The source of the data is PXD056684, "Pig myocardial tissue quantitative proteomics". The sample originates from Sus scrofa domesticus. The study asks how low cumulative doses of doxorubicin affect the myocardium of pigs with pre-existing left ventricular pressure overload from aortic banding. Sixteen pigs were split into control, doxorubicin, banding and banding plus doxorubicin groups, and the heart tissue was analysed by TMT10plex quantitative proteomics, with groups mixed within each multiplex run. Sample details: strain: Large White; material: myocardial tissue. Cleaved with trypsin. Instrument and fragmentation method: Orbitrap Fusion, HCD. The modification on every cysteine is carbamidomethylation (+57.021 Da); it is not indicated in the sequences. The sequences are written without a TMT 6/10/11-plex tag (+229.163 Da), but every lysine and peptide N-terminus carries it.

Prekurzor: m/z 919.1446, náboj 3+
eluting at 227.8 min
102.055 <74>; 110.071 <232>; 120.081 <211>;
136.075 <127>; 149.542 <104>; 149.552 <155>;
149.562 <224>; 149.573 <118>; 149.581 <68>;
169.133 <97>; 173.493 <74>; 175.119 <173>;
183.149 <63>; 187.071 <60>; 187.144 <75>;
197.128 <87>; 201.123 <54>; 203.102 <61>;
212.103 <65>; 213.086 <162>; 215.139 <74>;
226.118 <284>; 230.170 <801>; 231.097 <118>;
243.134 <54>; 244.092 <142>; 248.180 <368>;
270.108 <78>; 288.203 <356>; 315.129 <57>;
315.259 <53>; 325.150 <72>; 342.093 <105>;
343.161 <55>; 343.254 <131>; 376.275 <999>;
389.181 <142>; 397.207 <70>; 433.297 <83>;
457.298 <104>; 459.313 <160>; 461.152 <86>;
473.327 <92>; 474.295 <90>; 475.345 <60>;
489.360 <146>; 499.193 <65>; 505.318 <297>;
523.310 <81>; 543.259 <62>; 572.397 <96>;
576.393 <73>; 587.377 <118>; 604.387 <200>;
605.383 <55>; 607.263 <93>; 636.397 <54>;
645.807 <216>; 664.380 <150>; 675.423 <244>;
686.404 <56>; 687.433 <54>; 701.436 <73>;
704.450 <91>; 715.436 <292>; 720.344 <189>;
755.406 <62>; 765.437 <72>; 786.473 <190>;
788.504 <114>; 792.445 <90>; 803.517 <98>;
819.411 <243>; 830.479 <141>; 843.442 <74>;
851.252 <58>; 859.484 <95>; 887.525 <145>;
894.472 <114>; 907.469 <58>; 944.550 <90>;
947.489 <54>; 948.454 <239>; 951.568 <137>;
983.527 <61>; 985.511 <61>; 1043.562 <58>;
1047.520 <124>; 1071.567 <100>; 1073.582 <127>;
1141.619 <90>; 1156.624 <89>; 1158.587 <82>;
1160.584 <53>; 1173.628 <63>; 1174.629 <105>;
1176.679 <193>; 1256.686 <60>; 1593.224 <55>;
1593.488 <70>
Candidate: DM[+15.9949]DLVEVNEAFAPQYLAVEK (99%)
Molecular formula: C118[13C]8H197N25[15N]2O39S
Calculated mass: 2754.4192 Da
Matched intensity: 37%
Cleavages seen: 13 of 19
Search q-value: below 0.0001
Source protein: Acetyl-CoA acyltransferase 2 (ACAA2, A0A8D0NUH5)
Location: 313-332
Taxon: Sus scrofa
Observed mass: 2754.412 Da
Order not shown by the fragments: D1-M2, N8-A12, P13-Q14
Assigned peaks: 376.28 y1; 505.32 y2; 604.39 y3; 675.42 y4; 788.50 y5; 951.57 y6; 1176.68 y8; 755.41 y18^3; 607.26 b3; 720.34 b4; 819.41 b5; 948.45 b6; 1047.52 b7; 543.26 b3-64; 983.53 b7-64; 315.13 internal-NEA; 325.15 internal-EVN-18; 343.16 internal-EVN; 389.18 internal-PQY; 102.06 imm(E); 120.08 imm(F); 136.08 imm(Y); 230.17 whole tag